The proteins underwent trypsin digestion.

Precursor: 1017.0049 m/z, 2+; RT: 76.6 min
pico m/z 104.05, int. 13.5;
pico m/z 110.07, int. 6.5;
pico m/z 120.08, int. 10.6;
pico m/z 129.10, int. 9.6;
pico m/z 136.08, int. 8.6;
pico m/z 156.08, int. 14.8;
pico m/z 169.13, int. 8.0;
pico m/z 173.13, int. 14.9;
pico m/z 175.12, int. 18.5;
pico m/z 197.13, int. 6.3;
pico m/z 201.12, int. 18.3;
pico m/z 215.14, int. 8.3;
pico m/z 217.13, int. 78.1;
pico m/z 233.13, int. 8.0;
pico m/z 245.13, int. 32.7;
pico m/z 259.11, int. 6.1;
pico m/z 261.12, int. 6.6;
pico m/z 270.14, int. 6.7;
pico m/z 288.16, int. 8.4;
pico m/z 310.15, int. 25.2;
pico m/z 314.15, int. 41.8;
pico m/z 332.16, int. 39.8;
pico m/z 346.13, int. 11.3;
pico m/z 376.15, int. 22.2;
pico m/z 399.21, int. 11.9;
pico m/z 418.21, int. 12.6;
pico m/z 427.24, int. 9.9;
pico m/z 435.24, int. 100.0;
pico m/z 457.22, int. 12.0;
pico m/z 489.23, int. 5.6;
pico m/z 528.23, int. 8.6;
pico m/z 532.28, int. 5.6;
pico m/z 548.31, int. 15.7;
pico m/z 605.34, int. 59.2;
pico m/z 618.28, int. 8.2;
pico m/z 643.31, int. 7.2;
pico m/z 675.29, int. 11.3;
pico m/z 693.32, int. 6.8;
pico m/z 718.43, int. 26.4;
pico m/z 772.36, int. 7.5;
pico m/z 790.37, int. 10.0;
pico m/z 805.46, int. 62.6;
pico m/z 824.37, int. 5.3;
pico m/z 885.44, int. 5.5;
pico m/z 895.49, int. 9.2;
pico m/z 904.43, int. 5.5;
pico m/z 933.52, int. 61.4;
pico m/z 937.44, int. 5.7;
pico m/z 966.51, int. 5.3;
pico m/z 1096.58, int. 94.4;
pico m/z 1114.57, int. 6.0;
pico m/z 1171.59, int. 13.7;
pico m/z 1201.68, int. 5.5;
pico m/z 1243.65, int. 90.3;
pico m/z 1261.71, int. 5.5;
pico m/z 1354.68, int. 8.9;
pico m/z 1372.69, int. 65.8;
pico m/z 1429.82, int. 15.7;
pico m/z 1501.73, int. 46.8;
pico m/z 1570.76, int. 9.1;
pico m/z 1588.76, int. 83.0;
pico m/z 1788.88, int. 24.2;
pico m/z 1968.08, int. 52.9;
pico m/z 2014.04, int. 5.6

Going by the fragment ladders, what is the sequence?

Taking the precursor at m/z 1017.0049 with its charge of 2+, we get a neutral mass of 2031.995 Da.

y ladder, read from the C-terminal end, beginning with water plus a proton (19.018):
y1 175.12: +156.10 = R
y3 435.24: +260.12 = possibly L/I + M(+15.99), or P + Y (order not shown)
y4 548.31: +113.07 = L/I
y5 605.34: +57.03 = G
y6 718.43: +113.09 = L/I
y7 805.46: +87.03 = S
y8 933.52: +128.06 = Q
y9 1096.58: +163.06 = Y
y10 1243.65: +147.07 = F
y11 1372.69: +129.04 = E
y12 1501.73: +129.04 = E
y13 1588.76: +87.03 = S
y15 1788.88: +200.12 = possibly L/I + S, or T + V (order not shown)
Last y -> MH+ (whole peptide): 244.12 = possibly F + P, or L/I + M (order not shown)

The b-ion series, read from the N-terminus, with a start of 1.007 (one proton):
b2 245.13: +244.12 = possibly F + P, or L/I + M (order not shown)
b3 332.16: +87.03 = S
b5 532.28: +200.12 = possibly L/I + S, or T + V (order not shown)
b7 790.37: +258.09 = perhaps E + E
b8 937.44: +147.07 = F

Given the precursor mass, the b ion at 332.16 and the y ion at 1588.76 break bonds that are 113.09 apart: L/I

Combined: {244.12}SLSEEFYQSLGL{260.12}R. These steps give only the mass of each gap. Each L may be isoleucine.

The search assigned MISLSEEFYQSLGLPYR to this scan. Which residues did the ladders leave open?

244.12 Da is MI, whose residues add up to 244.125.
260.12 Da is PY, whose residues add up to 260.116.
Its calculated mass is 2031.998 Da, and the precursor gives 2031.995.

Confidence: firm
Peak identities:
104.05,imm M
120.08,imm F
136.08,imm Y
175.12,y1
201.12,internal IS
233.13,internal PY-CO
245.13,b2
261.12,internal PY
270.14,internal SLS-H2O
288.16,internal SLS
314.15,b3-H2O
332.16,b3
346.13,internal SEE
418.21,y3-NH3
427.24,b4-H2O
435.24,y3
532.28,b5
548.31,y4
605.34,y5
643.31,b6-H2O
718.43,y6
772.36,b7-H2O
790.37,b7
805.46,y7
933.52,y8
937.44,b8
1096.58,y9
1243.65,y10
1354.68,y11-H2O
1372.69,y11
1501.73,y12
1570.76,y13-H2O
1588.76,y13
1788.88,y15